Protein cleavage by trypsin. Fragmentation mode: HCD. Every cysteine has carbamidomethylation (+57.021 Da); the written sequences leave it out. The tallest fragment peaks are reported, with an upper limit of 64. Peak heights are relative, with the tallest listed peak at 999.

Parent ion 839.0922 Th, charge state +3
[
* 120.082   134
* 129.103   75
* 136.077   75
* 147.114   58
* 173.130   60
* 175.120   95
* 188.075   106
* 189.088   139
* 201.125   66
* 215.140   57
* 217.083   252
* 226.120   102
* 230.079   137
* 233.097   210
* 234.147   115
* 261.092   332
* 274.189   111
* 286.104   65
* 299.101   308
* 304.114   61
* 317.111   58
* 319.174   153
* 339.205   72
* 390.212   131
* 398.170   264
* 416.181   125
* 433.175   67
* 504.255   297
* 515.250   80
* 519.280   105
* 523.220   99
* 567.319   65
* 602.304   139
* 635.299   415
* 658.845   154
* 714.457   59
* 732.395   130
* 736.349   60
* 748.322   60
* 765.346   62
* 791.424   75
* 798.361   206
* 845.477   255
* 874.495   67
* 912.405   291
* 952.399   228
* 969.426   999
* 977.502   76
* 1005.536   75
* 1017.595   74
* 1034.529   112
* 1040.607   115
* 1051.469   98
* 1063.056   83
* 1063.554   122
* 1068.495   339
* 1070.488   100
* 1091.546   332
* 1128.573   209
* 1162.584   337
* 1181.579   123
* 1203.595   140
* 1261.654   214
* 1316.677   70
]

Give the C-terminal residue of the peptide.
It is arginine (R).

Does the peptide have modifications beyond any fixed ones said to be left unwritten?
Nope.

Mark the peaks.
immonium F (120.082), immonium Y (136.077), y1 (175.120), a2 (189.088), internal IT (215.140), b2 (217.083), b3-H2O (286.104), b3 (304.114), y3 (319.174), y4 (390.212), b4-H2O (433.175), y5 (504.255), y6 (635.299), b7-NH3 (748.322), b7 (765.346), y7 (798.361), y8 (912.405), y9-NH3 (952.399), y9 (969.426), y10-NH3 (1051.469), y10 (1068.495), y11 (1181.579), b11-H2O (1203.595), b12-H2O (1316.677)

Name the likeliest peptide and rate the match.
#1 SESFSNLLEITLLVGNYMNAGSR [confident]

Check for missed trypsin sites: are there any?
None were missed.